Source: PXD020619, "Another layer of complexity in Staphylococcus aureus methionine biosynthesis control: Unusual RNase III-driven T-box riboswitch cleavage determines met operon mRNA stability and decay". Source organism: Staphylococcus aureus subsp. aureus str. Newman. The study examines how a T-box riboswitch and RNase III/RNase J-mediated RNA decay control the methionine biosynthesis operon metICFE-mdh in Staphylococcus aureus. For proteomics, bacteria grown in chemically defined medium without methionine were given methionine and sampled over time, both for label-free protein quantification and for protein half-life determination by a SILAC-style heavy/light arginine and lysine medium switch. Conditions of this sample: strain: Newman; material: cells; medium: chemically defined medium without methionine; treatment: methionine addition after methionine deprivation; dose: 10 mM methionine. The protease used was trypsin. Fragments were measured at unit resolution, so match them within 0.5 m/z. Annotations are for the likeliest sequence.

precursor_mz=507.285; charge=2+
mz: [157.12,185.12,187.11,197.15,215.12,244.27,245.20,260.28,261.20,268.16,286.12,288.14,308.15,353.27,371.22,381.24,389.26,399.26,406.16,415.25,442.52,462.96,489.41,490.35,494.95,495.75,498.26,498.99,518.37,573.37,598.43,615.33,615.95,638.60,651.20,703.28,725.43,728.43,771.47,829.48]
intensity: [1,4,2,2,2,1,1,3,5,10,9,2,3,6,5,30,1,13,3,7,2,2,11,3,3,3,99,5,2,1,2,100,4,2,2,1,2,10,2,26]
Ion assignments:
| m/z | ion |
|---|---|
| 157.12 | a2 |
| 185.12 | b2 |
| 268.16 | b3-H2O |
| 286.12 | b3 |
| 308.15 | y5²⁺ |
| 381.24 | b4-H2O |
| 389.26 | y3 |
| 399.26 | b4 |
| 415.25 | y7²⁺ |
| 498.26 | p-H2O²⁺ |
| 615.33 | y5 |
| 728.43 | y6 |
| 829.48 | y7 |
Match: ALTIPENQK (0.98)
Elemental formula: C44H76N12O15; Matched intensity: 80%; Observed mass: 1012.555 Da; Order not shown by the fragments: A1-L2, P5-E6, N7-K9